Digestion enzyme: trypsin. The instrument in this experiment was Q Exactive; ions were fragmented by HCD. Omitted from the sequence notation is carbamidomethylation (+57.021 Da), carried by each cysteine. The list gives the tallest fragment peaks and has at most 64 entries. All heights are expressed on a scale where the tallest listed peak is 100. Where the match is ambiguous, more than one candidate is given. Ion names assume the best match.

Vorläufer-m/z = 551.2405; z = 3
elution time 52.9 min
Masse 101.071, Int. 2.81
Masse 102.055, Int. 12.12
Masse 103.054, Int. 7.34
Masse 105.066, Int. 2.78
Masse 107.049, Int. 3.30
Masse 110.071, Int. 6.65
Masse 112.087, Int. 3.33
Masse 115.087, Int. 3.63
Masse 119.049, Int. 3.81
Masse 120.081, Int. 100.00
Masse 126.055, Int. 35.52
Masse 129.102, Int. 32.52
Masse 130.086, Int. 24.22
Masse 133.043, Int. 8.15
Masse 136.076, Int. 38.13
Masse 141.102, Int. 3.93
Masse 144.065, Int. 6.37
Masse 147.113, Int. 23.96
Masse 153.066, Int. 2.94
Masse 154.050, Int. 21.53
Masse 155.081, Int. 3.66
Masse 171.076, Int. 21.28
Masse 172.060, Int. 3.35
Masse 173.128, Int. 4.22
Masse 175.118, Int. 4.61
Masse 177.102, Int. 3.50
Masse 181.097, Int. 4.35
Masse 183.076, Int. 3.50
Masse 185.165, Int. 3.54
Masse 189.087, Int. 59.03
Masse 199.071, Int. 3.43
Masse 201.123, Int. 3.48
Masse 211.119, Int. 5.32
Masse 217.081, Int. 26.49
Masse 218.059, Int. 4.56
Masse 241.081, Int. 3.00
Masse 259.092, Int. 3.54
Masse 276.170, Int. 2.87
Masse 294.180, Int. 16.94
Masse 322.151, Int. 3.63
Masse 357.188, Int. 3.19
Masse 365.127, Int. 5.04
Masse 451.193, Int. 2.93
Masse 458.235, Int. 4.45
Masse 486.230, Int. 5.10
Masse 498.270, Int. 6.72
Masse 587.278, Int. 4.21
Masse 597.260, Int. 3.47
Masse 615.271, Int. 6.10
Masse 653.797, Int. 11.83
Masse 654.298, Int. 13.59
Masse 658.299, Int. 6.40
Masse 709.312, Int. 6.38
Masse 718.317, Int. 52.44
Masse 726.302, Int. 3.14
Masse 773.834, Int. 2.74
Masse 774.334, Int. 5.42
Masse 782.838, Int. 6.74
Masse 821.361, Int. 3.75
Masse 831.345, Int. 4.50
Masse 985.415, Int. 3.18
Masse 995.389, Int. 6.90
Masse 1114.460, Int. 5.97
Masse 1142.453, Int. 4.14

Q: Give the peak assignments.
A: y1 (147.113) | y2 (294.180) | y4 (498.270) | y5 (658.299) | y6 (821.361) | y10^2+ (653.797) | y11^2+ (718.317) | y12^2+ (782.838) | b2 (217.081) | b7 (831.345) | y1-18 (129.102) | y1-17 (130.086) | y2-18 (276.170) | y11-18^2+ (709.312) | y12-18^2+ (773.834) | b2-18 (199.071) | a2 (189.087) | internal CG (218.059) | internal EE-18 (241.081) | internal EE (259.092) | internal EAR (357.188) | internal CGF (365.127) | internal EEAR (486.230) | Imm-E (102.055) | Imm-R-17 (112.087) | Imm-F (120.081) | Imm-C(cam) (133.043) | Imm-Y (136.076) | y10^2+ 13C (654.298)

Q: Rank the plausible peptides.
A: SEEAREEYCGFFK (99%)

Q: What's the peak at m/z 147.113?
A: m/z 147.113 corresponds to y1, i.e. the last residue (K), charge 1+.